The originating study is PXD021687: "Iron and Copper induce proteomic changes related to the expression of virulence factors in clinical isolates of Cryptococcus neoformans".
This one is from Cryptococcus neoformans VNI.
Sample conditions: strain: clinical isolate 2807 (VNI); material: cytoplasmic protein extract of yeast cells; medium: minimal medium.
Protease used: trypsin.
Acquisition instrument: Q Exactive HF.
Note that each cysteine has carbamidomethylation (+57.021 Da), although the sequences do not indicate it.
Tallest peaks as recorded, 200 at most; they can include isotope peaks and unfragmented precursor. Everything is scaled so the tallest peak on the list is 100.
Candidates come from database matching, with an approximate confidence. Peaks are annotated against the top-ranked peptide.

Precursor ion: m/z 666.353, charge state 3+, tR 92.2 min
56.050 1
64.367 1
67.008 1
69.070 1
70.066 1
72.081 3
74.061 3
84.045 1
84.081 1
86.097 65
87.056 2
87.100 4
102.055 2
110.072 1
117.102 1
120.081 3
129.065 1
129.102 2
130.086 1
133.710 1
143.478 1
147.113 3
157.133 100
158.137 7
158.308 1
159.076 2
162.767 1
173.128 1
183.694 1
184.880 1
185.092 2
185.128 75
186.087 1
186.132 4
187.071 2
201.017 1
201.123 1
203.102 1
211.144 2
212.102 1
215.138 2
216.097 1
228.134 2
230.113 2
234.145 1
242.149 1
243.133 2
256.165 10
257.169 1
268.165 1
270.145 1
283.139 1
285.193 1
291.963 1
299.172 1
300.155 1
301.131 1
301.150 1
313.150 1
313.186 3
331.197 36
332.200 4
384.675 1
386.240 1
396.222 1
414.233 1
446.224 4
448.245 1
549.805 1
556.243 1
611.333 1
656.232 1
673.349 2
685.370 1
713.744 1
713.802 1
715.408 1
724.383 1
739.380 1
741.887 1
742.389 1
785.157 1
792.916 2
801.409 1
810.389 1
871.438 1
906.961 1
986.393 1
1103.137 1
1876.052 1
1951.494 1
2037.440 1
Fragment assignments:
157.133,a2+
185.128,b2+
86.097,Imm-L/I
331.197,y3+
256.165,b3+
158.137,a2+ 13C
186.132,b2+ 13C
332.200,y3+ 13C
446.224,y4+
87.100,Imm-L/I 13C
313.186,b4+
74.061,y1++
147.113,y1+
120.081,Imm-F
129.102,y1-H2O+
185.092,PS internal
673.349,y6+
159.076,GT internal
228.134,NL internal
230.113,AGT internal
87.056,Imm-N
234.145,y2+
130.086,y1-NH3+
110.072,Imm-H
257.169,b3+ 13C
212.102,AGT-H2O internal
84.045,Imm-Q-NH3
871.438,y16++
906.961,y17++
70.066,Imm-P
801.409,y7+
129.065,AG internal
84.081,Imm-K-NH3
386.240,a5+
396.222,b5-H2O+
242.149,IQ internal
414.233,b5+
285.193,a4+
203.102,TT internal
611.333,y11++
742.389,y13++ 13C
216.097,TN internal
741.887,y13++
Sequence: ALAGTTNFGHIIQNLDPSK (very strong)
PTMs: none
Calculated mass: 1996.0378 Da
Bonds covered: 12 of 18
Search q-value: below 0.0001
Species: Cryptococcus neoformans
Observed mass: 1996.037 Da
Order taken from the database: A1-L2, N7-F8, G9-I12, N14-L15